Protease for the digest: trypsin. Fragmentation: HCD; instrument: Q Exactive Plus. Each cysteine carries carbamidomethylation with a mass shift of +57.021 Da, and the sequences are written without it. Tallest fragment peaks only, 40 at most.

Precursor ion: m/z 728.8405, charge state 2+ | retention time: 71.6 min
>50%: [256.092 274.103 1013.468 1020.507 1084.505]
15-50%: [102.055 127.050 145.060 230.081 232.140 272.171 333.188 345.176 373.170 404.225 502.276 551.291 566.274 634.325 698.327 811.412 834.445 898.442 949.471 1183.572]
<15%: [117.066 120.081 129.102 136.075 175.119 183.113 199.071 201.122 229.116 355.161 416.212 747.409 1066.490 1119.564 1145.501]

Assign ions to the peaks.
175.119 is y1; 232.140 is y2; 333.188 is y3; 404.225 is y4; 551.291 is y5; 698.327 is y6; 811.412 is y7; 898.442 is y8; 1013.468 is y9; 1084.505 is y10; 1183.572 is y11; 145.060 is b2; 274.103 is b3; 373.170 is b4; 634.325 is y6-CH4SO; 747.409 is y7-CH4SO; 834.445 is y8-CH4SO; 949.471 is y9-CH4SO; 1020.507 is y10-CH4SO; 1066.490 is y10-H2O; 127.050 is b2-H2O; 256.092 is b3-H2O; 355.161 is b4-H2O; 117.066 is a2; 345.176 is a4; 183.113 is int(SI-H2O); 201.122 is int(SI); 229.116 is int(EV); 102.055 is Imm-E; 120.081 is Imm-F

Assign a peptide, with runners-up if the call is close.
GSEVADSIM[+15.9949]FATGR - 99%

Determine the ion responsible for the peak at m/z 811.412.
Assignment for m/z 811.412: y7, i.e. the last 7 residues (IMFATGR), charge 1+.

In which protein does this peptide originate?
Glutathione reductase (AXG93_3818s1160, A0A176VGN7), residues 341 to 354; number of other genes with the same peptide: 1.

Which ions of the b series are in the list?
b2, b3 and b4.

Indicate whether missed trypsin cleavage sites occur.
No missed sites.